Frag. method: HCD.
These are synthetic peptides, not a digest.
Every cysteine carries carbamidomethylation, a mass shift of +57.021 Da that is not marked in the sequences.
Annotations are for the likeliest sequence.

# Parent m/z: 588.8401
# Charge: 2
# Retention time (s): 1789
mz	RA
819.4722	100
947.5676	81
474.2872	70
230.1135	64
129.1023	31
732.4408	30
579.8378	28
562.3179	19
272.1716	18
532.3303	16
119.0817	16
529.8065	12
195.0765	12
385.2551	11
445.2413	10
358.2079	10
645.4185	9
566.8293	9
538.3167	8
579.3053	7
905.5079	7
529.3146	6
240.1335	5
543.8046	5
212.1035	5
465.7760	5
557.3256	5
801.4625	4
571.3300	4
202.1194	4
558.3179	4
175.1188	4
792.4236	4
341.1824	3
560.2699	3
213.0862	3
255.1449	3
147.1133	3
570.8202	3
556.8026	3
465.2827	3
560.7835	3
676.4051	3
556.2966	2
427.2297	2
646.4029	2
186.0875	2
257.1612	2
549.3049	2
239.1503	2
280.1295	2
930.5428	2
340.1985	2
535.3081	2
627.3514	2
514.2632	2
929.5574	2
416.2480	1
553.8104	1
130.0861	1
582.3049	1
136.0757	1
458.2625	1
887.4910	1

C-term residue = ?
R, arginine.

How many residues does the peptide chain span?
Peptide length = 10 residues.

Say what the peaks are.
y1 +R (175.1188); y2 +P (272.1716); y3 +L (385.2551); y6 +SLF (732.4408); y7 +S (819.4722); y8 +K (947.5676); y8++ (474.2872); y9++ +Q (538.3167); b2 +TQ (230.1135); b3 +K (358.2079); b4 +S (445.2413); b7 +SLF (792.4236); b8 +L (905.5079); y2-NH3 (255.1449); y7-H2O (801.4625); y8-H2O (929.5574); y8-NH3 (930.5428); y8-H2O++ (465.2827); y8-NH3++ (465.7760); y9-H2O++ (529.3146); y9-NH3++ (529.8065); b2-H2O (212.1035); b2-NH3 (213.0862); b3-H2O (340.1985); b3-NH3 (341.1824); b4-H2O (427.2297); b5-H2O (514.2632); b6-H2O (627.3514); b8-H2O (887.4910); a2 (202.1194); precursor-H2O++ (579.8378); internal QK (257.1612); internal KSSL (416.2480)

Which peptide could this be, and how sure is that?
TQKSSLFLPR
Assignment confidence: confident, 99%

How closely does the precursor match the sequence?
That is an error of -0.5 ppm, since the calculated m/z is 588.8404.